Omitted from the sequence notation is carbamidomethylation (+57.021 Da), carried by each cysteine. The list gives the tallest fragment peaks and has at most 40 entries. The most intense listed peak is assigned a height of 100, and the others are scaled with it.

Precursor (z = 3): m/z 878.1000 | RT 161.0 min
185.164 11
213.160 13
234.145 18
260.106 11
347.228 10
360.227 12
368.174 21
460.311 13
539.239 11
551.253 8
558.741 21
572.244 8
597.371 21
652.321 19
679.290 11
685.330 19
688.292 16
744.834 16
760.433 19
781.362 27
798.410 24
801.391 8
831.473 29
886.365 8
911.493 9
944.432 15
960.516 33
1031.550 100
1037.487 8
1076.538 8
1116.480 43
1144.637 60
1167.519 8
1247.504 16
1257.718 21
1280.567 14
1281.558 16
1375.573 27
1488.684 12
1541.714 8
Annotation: {"y2 +SK": 234.145, "y3 +L": 347.228, "y4 +L": 460.311, "y5 +H": 597.371, "y6 +Y": 760.433, "y7 +A": 831.473, "y8 +E": 960.516, "y9 +A": 1031.550, "y10 +I": 1144.637, "y11 +L": 1257.718, "b3 +MVH": 368.174, "b5 +NG": 539.239, "b6 +I": 652.321, "b7 +E": 781.362, "b8 +Y": 944.432, "b10 +GD": 1116.480, "b10^2": 558.741, "b11 +M": 1247.504, "b12 +Q": 1375.573, "b12^2": 688.292, "b13^2 +L": 744.834, "b12-H2O^2": 679.290, "internal-MQ": 260.106}
First choice: MVHNGIEYGDMQLIAEAYHLLSK
Estimated probability: 99%
Chemical formula: C117H182N30O35S2 | Precursor error: -1.7 ppm | Cleavages seen: 17 of 22 | Species: Caenorhabditis elegans | Neutral mass: 2631.278 Da

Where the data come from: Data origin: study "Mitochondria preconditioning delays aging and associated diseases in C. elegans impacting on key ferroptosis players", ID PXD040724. The sample material stems from Caenorhabditis elegans. The sample: material: whole worms; extract: tryptic digest of worm lysate. The digesting enzyme was trypsin. Instrument for these spectra: Q Exactive.